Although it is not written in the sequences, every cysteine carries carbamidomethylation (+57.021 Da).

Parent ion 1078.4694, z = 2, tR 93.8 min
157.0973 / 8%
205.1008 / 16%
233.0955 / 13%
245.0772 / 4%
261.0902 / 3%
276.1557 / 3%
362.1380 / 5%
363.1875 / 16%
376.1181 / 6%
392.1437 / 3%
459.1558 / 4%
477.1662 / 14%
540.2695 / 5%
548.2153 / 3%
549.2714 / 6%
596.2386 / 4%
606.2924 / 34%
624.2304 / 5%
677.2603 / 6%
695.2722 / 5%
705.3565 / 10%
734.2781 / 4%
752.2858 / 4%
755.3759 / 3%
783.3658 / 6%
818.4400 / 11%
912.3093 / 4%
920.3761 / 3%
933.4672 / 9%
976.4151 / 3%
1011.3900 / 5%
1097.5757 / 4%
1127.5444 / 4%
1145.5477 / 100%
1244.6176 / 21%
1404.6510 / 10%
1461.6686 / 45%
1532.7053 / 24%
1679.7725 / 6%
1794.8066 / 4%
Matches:
1) TMEDFAGCVPDDLVGWSEK [99%]
Modifications: only the fixed ones; Chemical formula: C93H138N22O33S2; Calculated monoisotopic mass: 2154.9238 Da; Error: +0.2 ppm; Explained intensity: 94%; Bond coverage: 15 of 18; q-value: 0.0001; From protein: Transcription termination/antitermination protein NusA (nusA, A0ABX6EI30); Protein positions: 459-477; Measured neutral mass: 2154.924 Da
Annotation: 157.0973 is int VG, 205.1008 is a2, 233.0955 is b2, 245.0772 is int ED, 261.0902 is int ME, 276.1557 is y2, 362.1380 is b3, 363.1875 is y3, 376.1181 is int MED, 392.1437 is int EDF, 459.1558 is b4-H2O, 477.1662 is b4, 540.2695 is int PDDLV, 549.2714 is y4, 596.2386 is a5, 606.2924 is y5, 624.2304 is b5, 677.2603 is b6-H2O, 695.2722 is b6, 705.3565 is y6, 734.2781 is b7-H2O, 752.2858 is b7, 818.4400 is y7, 933.4672 is y8, 1011.3900 is b9, 1127.5444 is y10-H2O, 1145.5477 is y10, 1244.6176 is y11, 1404.6510 is y12, 1461.6686 is y13, 1532.7053 is y14, 1679.7725 is y15, 1794.8066 is y16

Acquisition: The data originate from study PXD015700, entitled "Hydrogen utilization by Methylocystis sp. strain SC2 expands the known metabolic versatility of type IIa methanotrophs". The specimen is from Methylocystis hydrogenophila. The sample: strain: SC2; material: cells. Cleaved with trypsin. Spectra from Q Exactive.